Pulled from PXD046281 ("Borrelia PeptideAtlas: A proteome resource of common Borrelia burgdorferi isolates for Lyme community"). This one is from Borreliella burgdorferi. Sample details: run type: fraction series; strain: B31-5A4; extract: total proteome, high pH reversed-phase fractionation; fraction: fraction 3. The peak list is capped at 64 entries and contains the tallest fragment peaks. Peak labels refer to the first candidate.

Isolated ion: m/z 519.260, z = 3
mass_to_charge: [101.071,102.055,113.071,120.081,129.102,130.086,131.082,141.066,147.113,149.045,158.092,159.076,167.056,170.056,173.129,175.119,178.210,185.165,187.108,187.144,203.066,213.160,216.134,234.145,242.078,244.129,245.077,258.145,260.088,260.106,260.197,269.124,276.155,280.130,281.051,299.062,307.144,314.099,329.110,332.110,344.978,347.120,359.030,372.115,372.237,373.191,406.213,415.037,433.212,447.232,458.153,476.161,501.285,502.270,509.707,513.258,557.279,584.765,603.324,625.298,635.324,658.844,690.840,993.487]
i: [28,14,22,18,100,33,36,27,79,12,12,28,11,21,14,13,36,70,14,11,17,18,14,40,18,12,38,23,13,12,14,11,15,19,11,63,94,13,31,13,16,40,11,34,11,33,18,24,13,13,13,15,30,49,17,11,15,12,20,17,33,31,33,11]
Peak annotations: no ion series assigned
Sequence: not identified